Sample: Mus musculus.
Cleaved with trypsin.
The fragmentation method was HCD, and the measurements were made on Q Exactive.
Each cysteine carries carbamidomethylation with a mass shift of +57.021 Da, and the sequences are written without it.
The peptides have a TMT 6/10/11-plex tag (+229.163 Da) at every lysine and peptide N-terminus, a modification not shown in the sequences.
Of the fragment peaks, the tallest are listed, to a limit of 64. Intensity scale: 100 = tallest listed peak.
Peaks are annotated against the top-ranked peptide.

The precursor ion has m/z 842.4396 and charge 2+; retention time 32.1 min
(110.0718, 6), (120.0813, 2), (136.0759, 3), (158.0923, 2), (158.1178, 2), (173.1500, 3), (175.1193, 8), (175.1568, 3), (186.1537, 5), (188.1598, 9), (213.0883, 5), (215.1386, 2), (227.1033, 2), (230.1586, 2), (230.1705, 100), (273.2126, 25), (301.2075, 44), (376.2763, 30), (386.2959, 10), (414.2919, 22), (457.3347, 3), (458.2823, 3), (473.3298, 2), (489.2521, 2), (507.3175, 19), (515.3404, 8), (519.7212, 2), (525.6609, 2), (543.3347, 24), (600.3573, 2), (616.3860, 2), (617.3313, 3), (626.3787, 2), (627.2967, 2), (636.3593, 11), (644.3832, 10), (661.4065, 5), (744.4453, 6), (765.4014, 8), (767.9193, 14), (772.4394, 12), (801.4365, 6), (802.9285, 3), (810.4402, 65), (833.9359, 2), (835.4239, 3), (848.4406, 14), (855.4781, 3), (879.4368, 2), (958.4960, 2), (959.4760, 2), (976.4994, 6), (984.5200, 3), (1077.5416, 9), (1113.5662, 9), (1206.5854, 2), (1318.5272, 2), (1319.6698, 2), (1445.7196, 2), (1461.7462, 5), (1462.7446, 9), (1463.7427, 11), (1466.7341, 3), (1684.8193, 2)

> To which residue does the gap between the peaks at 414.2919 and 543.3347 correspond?
A gap of 129.0428 fits glutamate (E), residue mass 129.0426.

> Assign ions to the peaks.
  230.1705 cleaved tag
  810.4402 precursor-CH4SO++
  301.2075 b1+
  376.2763 y1+
  273.2126 a1+
  543.3347 b3+
  414.2919 b2+
  507.3175 y2+
  848.4406 y5-CH4SO+
  772.4394 b5+
  636.3593 y3+
  644.3832 b4+
  386.2959 a2+
  1113.5662 b8-CH4SO+
  1077.5416 y7-CH4SO+
  765.4014 y4+
  515.3404 a3+
  744.4453 a5+
  976.4994 y6-CH4SO+
  855.4781 b6-CH4SO+
  984.5200 b7-CH4SO+
  616.3860 a4+
  1319.6698 y9-CH4SO+
  1206.5854 y8-CH4SO+

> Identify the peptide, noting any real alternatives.
ALETQM(+15.99)EEMK, 99%

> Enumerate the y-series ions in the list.
y1, y2, y3 and y4.